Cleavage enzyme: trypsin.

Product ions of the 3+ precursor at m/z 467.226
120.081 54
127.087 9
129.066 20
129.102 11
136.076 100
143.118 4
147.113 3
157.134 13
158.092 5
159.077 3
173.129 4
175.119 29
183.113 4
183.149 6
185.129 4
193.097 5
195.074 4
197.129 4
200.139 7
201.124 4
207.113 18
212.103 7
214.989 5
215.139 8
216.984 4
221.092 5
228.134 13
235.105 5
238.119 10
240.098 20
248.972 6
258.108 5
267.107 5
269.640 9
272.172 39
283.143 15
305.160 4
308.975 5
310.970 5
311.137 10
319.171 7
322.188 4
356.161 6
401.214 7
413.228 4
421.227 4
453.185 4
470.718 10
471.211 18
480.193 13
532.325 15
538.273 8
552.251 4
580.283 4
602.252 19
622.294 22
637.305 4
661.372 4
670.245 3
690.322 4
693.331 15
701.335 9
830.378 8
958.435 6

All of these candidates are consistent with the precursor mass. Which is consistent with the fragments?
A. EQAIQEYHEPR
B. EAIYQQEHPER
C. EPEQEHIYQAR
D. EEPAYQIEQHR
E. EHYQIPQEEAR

Select A (EQAIQEYHEPR). Matched fragment ions of the b and y series: 9 for A, 4 for B, 1 for C, 1 for D and 2 for E.

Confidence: very high
Labelled peaks: 136.08 immonium Y, 157.13 int. AI-CO, 158.09 y1-NH3, 175.12 y1, 185.13 int. AI, 240.10 b2-H2O, 258.11 b2, 267.11 int. HE, 269.64 y4++, 272.17 y2, 311.14 b3-H2O, 401.21 y3, 470.72 y7-H2O++, 471.21 y7-NH3++, 538.27 y4, 701.34 y5, 830.38 y6, 958.44 y7